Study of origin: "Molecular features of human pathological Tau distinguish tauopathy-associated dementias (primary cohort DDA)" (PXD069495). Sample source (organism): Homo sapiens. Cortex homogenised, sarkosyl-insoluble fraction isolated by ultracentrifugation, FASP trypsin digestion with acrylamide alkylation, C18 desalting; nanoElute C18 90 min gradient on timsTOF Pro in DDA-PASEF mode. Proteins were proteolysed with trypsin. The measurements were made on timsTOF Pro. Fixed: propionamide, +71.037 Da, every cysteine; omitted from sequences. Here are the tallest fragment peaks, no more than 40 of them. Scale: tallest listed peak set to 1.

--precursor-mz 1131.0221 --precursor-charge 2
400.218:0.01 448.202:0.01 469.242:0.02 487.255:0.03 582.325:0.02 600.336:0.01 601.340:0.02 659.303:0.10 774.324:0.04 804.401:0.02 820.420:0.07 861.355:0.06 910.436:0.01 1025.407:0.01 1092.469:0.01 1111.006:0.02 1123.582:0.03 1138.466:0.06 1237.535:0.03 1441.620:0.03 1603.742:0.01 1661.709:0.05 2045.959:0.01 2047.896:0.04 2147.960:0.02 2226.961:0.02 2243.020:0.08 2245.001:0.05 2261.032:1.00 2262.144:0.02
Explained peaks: 2261.03 is prec, 659.30 is y6, 820.42 is b8, 1138.47 is y10, 861.36 is y8, 1661.71 is y15, 774.32 is y7, 1237.54 is y11, 1441.62 is y13, 1123.58 is b11, 487.26 is b5, 2147.96 is y20, 469.24 is b5-18, 582.33 is b6-18, 600.34 is b6, 400.22 is b4, 448.20 is y4
Peptide: ITGQSLGYGFVNYSDPNDADK [99%]
Elemental formula: C99H145N25O36
Monoisotopic mass: 2260.0284 Da
Precursor error: +0.5 ppm
Intensity explained: 83%
Cleavages seen: 11 of 20
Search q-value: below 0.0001
Protein: ELAV-like protein 3 (ELAVL3, Q14576)
Position in protein: 75-95
Species: Homo sapiens
Observed mass: 2260.030 Da